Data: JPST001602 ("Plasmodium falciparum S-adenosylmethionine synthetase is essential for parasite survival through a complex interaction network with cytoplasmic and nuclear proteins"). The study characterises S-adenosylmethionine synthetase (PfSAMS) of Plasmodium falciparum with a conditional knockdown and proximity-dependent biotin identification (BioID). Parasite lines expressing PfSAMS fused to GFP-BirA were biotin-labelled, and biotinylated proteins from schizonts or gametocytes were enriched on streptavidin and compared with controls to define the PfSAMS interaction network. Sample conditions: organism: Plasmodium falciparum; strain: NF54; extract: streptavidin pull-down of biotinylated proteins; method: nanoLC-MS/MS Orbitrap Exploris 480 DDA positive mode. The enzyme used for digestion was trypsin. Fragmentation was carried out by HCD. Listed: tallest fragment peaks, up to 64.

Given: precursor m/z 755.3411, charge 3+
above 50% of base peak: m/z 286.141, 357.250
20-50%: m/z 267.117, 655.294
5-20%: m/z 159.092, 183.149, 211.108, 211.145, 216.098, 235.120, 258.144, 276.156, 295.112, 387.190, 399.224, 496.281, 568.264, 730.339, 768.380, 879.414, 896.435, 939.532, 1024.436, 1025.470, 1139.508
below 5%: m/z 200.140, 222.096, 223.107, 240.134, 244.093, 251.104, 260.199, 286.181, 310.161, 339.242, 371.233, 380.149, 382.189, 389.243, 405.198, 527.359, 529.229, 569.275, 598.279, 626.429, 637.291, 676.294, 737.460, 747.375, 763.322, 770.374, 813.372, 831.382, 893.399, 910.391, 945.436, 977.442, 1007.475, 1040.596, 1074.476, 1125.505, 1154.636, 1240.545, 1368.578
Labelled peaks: 276.156 [y2 +EK], 405.198 [y3 +E], 568.264 [y4 +Y], 655.294 [y5 +S], 768.380 [y6 +L], 896.435 [y7 +Q], 1025.470 [y8 +E], 1139.508 [y9 +N], 295.112 [b2 +MY], 529.229 [b4 +PH], 676.294 [b5 +F], 763.322 [b6 +S], 910.391 [b7 +F], 1024.436 [b8 +N], 1368.578 [b11 +TNE], 258.144 [y2-H2O], 387.190 [y3-H2O], 637.291 [y5-H2O], 879.414 [y7-NH3], 1007.475 [y8-H2O], 267.117 [a2], 382.189 [internal-PHF]
Peptide: MYPHFSFNTNEQLSYEEK - very high
PTMs: none
Elemental formula: C102H142N24O33S
Theoretical neutral mass: 2262.9892 Da